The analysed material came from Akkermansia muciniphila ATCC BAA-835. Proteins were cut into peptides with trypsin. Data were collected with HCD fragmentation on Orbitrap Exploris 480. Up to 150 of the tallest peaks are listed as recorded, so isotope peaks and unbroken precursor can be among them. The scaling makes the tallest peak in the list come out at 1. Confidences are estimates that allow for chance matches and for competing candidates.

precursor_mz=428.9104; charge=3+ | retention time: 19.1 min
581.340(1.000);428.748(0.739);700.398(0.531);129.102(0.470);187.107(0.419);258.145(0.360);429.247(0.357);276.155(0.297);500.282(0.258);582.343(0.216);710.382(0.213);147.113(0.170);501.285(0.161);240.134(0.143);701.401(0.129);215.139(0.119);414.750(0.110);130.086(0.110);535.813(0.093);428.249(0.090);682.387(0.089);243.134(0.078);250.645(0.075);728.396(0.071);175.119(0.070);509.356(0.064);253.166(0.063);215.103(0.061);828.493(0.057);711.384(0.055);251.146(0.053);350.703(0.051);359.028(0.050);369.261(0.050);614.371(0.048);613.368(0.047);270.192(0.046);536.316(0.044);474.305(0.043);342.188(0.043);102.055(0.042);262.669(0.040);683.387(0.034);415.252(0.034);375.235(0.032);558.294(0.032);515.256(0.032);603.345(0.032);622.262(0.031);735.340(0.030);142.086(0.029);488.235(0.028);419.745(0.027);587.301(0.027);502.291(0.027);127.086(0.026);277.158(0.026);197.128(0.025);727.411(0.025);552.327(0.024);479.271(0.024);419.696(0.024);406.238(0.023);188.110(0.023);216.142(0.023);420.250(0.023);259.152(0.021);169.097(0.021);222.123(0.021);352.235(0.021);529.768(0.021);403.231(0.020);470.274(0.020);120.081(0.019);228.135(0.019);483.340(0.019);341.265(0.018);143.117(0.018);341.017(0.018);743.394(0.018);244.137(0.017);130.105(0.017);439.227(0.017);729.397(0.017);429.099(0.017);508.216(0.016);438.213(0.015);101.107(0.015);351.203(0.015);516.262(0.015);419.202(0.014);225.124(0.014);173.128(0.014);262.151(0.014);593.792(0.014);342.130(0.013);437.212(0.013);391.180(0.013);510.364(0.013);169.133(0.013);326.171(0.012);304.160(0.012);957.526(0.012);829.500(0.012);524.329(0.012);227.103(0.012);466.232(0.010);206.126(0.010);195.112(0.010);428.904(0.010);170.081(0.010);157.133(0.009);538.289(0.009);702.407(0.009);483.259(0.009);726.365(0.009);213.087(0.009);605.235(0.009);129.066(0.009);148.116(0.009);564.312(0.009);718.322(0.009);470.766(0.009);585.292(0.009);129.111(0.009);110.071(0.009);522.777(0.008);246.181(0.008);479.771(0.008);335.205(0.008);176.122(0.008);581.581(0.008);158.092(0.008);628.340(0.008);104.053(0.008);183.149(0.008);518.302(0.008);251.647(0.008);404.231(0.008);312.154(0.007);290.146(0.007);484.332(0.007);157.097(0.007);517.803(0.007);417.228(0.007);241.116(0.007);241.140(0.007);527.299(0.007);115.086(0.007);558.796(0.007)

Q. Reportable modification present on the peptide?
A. No, nothing to report.

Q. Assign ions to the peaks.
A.
m/z 175.12: y1 +R
m/z 262.15: y2 +S
m/z 375.24: y3 +I
m/z 474.31: y4 +V
m/z 603.35: y5 +E
m/z 700.40: y6 +P
m/z 350.70: y6²⁺
m/z 828.49: y7 +K
m/z 414.75: y7²⁺
m/z 479.27: y8²⁺ +E
m/z 535.81: y9²⁺ +L
m/z 215.10: b2 +DV
m/z 158.09: y1-NH3
m/z 342.19: y6-NH3²⁺
m/z 406.24: y7-NH3²⁺
m/z 527.30: y9-NH3²⁺
m/z 187.11: a2
m/z 326.17: internal-PEV
m/z 101.11: immonium K
m/z 102.06: immonium E
m/z 176.12: y1 13C
m/z 188.11: a2 13C
m/z 351.20: y6²⁺ 13C
m/z 415.25: y7²⁺ 13C
m/z 479.77: y8²⁺ 13C
m/z 536.32: y9²⁺ 13C
m/z 701.40: y6 13C
m/z 702.41: y6 13C2
m/z 829.50: y7 13C

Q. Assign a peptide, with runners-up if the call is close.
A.
1. DVLEKPEVISR 99%

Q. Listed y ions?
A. y1, y2, y3, y4, y5, y6, y7, y8 and y9.